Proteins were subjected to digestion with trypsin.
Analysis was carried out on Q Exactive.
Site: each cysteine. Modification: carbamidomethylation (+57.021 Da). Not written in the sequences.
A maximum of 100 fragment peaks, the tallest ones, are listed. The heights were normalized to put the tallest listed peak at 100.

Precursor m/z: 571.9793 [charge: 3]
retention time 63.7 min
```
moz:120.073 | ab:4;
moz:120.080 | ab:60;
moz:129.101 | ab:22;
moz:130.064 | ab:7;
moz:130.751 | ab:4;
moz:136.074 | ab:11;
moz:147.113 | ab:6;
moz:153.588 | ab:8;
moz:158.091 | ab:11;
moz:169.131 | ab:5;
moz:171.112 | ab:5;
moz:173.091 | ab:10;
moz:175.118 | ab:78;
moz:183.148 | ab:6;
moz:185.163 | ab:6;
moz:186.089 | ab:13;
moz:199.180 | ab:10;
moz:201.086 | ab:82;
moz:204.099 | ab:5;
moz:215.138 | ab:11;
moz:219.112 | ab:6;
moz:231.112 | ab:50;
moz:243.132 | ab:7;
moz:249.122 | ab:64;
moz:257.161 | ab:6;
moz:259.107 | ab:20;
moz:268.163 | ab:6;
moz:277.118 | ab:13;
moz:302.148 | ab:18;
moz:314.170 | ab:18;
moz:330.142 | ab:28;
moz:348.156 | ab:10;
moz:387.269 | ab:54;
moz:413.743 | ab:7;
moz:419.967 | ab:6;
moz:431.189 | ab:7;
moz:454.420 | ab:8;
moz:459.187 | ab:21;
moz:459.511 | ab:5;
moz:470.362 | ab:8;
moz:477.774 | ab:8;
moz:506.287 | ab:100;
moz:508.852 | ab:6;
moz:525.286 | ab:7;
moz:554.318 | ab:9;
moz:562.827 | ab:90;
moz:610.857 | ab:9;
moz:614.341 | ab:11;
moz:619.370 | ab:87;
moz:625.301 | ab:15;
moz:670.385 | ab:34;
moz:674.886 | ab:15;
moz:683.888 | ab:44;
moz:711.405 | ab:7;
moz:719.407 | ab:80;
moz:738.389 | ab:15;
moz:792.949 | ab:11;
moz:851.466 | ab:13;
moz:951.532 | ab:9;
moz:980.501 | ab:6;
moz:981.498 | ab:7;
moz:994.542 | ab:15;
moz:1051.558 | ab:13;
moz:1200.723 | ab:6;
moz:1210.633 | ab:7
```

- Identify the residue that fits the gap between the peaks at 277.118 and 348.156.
  The gap amounts to 71.038; the matching residue is alanine (A) at residue mass 71.037.

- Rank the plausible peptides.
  {"EFAELIGQRPADIVR": "near certain"}

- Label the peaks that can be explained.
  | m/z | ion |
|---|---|
| 506.287 | y9²⁺ |
| 562.827 | y10²⁺ |
| 619.370 | y11²⁺ |
| 201.086 | internal AE |
| 719.407 | y13²⁺ |
| 175.118 | y1 |
| 249.122 | a2 |
| 120.080 | Imm-F |
| 387.269 | y3 |
| 683.888 | y12²⁺ |
| 670.385 | y6 |
| 330.142 | b3-H2O |
| 459.187 | b4-H2O |
| 259.107 | b2-H2O |
| 314.170 | internal AEL |
| 674.886 | y12-H2O²⁺ |
| 994.542 | y9-NH3 |
| 277.118 | b2 |
| 792.949 | y14²⁺ |
| 158.091 | y1-NH3 |
| 215.138 | internal EL-CO |
| 173.091 | internal AE-CO |
| 348.156 | b3 |
| 554.318 | y10-NH3²⁺ |
| 610.857 | y11-NH3²⁺ |
| 477.774 | y8²⁺ |
| 413.743 | y7²⁺ |
| 243.132 | internal EL |
| 257.161 | y2-NH3 |
| 219.112 | internal FA |
| 171.112 | internal IG |

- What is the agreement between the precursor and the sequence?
  Computed m/z 571.9809, giving -2.9 ppm error.